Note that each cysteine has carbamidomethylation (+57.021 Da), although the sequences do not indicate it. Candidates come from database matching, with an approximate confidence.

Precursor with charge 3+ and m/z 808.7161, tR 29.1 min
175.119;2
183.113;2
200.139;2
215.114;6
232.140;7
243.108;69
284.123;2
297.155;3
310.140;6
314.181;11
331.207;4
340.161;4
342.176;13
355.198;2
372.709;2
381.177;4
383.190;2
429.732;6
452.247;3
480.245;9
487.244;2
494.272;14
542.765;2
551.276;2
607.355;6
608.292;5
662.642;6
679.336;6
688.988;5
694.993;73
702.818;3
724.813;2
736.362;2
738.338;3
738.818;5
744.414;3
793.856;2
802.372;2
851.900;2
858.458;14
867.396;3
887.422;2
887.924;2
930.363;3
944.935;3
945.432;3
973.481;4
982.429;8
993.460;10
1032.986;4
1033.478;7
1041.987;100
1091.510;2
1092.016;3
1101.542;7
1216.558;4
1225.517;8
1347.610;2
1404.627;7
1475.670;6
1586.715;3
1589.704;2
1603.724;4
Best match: GGQVPPDAVQAGMDQDGGHIYVGR
Est. probability: 0.99
PTMs: none; Monoisotopic mass: 2423.1288 Da; Precursor mass error: -1.0 ppm; Backbone bonds with an ion: 20 of 23; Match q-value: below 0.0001; Organism: Nezara viridula; Residues the ladder does not order: G1-Q3
Annotation:
  1041.99 y20 2+
  243.11 b3
  858.46 y8
  494.27 y4
  342.18 b4
  314.18 y3-NH3
  993.46 y19 2+
  480.25 internal PPDAV
  1033.48 y20-NH3 2+
  232.14 y2
  1101.54 y10
  1404.63 y13
  607.36 y5
  1475.67 y14
  429.73 y8 2+
  215.11 a3
  310.14 internal PPD
  973.48 y9
  1603.72 y15
  381.18 internal PPDA
  331.21 y3
  1216.56 y11
  1032.99 y20-H2O 2+
  738.34 y14 2+
  945.43 y18 2+ isotope
  1586.72 y15-NH3
  1092.02 y21 2+ isotope
  702.82 y13 2+
  744.41 y6
  944.94 y18 2+
  887.92 y17 2+ isotope
  802.37 y15 2+
  372.71 y6 2+
  551.28 y10 2+
  793.86 y15-NH3 2+
  851.90 y16 2+
  284.12 internal PDA
  887.42 y17 2+
  1347.61 y12
  383.19 internal PDAV
  1091.51 y21 2+
  175.12 y1
  542.77 y10-NH3 2+
  487.24 y9 2+

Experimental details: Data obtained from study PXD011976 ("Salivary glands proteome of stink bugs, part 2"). This one is from Nezara viridula. For digestion, trypsin was used. Tandem mass spectra were obtained on Q Exactive Plus.